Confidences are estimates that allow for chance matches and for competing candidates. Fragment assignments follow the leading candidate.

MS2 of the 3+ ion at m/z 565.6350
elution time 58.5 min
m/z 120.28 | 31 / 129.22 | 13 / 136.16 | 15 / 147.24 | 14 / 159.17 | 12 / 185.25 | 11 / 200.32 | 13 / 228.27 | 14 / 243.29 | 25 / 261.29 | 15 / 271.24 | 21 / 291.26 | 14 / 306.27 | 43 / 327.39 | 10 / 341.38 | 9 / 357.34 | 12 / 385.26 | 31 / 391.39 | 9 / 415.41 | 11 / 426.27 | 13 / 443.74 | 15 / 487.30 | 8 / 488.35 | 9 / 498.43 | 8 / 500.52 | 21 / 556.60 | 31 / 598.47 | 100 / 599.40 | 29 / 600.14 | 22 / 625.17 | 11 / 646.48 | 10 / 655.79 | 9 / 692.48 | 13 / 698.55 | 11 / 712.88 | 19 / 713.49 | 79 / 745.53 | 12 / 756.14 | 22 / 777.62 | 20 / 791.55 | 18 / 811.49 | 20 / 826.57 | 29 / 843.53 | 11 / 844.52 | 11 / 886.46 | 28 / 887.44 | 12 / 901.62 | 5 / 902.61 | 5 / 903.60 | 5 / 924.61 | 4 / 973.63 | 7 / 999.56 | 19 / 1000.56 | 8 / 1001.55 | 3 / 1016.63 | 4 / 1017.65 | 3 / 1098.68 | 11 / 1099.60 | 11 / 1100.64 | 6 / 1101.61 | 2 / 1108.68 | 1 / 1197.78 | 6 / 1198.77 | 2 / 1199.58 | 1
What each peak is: y1 +K 147.24 | y3++ +GI 159.17 | y7 692.48 | y8++ +H 415.41 | y9 +G 886.46 | y9++ 443.74 | y10 +I 999.56 | y10++ 500.52 | y11 +V 1098.68 | y12 +V 1197.78 | y14++ +NI 712.88 | y15++ +E 777.62 | b2 +(+42.01)-VE 271.24 | b3 +N 385.26 | b4 +I 498.43 | y1-H2O 129.22 | y8-H2O 811.49 | b7-H2O 791.55 | y2-NH3 or a2 243.29 | a3 or y4-NH3 357.34 | y9 iso1 887.44 | y10 iso1 1000.56 | y12 iso1 1198.77
What it could be:
* (+42.01)-VENIVVIGHSAC(+57.02)GGIK [high, 85%]
Modified residues: acetylation on the N-terminus and carbamidomethylation on C12 | Chemical formula: C73H123N21O23S | Mass error: +0.6 ppm | Explained intensity: 35% | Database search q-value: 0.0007 | Neutral mass: 1693.883 Da

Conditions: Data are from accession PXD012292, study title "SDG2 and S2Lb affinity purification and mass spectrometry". This sample is of Arabidopsis thaliana origin. Affinity purification-mass spectrometry was used to identify proteins interacting with the Arabidopsis histone H3K4 methyltransferase SDG2 and the COMPASS-like subunit S2Lb. Immunoprecipitates from myc-SDG2 and S2Lb-GFP expressing seedlings were compared with wild-type seedling controls across biological replicates. Anti-GFP or anti-MYC trap immunoprecipitation from 10-day-old seedlings in modified RIPA buffer; single SDS-PAGE gel slice, in-gel trypsin/LysC digestion; nanoLC C18 100-min gradient on Orbitrap Fusion, HCD MS/MS in ion trap. Sample conditions: material: seedlings; time: 10 days old. Peptides were generated by digestion with trypsin. MS instrument: Orbitrap Fusion. Fragment m/z values are accurate only to about 0.5.